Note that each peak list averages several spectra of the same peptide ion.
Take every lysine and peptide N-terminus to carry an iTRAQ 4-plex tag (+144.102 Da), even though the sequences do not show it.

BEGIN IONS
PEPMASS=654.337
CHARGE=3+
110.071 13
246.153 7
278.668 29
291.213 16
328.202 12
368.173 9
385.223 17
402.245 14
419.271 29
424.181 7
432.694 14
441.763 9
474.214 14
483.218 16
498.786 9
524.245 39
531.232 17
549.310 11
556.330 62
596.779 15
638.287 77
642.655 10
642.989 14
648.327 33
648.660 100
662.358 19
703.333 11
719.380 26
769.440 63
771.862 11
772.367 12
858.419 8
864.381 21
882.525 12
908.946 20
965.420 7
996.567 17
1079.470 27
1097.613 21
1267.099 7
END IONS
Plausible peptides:
1. TYDNPETNINVHQK - high
Molecular formula: C79[13C]6H133N23[15N]2O28
Order not shown by the fragments: Y2-D3, P5-E6
Assigned peaks: imm(H) at 110.071, b1 at 246.153, y3++ at 278.668, y1 at 291.213, y4++ at 328.202, y5++ at 385.223, y2-NH3 at 402.245, y2 at 419.271, y6++ at 441.763, y7++ at 498.786, b3 at 524.245, y8++ at 549.310, y3 at 556.330, b4 at 638.287, prec-H2O+++ at 648.327, prec-NH3+++ at 648.660, y10++ at 662.358, y11++ at 719.380, y5 at 769.440, b12++ at 771.862, b12++ 13C at 772.367, y13++ at 858.419, b6 at 864.381, y6 at 882.525, b7 at 965.420, y7 at 996.567, b8 at 1079.470, y8 at 1097.613

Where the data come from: The analysed material came from Plasmodium falciparum. The experiment used HCD for fragmentation.